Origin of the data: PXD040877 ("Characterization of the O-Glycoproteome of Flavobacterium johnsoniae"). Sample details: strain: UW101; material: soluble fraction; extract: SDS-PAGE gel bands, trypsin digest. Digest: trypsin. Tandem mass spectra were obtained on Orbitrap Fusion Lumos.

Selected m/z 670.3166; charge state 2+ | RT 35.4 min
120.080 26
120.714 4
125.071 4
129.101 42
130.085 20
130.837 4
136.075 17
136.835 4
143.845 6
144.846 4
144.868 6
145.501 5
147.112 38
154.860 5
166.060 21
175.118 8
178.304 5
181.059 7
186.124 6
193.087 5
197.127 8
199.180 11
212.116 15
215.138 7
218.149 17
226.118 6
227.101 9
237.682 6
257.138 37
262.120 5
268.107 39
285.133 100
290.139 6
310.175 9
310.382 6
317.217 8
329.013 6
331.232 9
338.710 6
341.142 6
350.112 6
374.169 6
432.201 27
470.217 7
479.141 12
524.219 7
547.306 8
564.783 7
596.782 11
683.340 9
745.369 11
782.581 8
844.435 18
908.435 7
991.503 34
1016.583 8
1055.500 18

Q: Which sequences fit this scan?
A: {"FHFVDM(+15.99)TDLAK": 0.99}

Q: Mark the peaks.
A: [(120.080, "immonium F"), (129.101, "y(1)-H2O"), (130.085, "y(1)-NH3"), (147.112, "y(1)"), (218.149, "y(2)"), (257.138, "a(2)"), (285.133, "b(2)"), (331.232, "y(3)"), (432.201, "b(3)"), (479.141, "internal-DM(+15.99)TD"), (547.306, "y(5)"), (564.783, "y(10)-CH4SO^2"), (596.782, "y(10)^2"), (745.369, "y(7)-CH4SO"), (844.435, "y(8)-CH4SO"), (908.435, "y(8)"), (991.503, "y(9)-CH4SO"), (1055.500, "y(9)")]

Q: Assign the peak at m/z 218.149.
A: That peak, m/z 218.149, is y(2): the last 2 residues (AK), charge 1+.

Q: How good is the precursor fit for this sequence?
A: Using the theoretical m/z of 670.3212, one obtains an error of -6.8 ppm.

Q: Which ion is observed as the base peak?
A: At m/z 285.133 the ion is b(2), which denotes the first 2 residues (FH), charge 1+.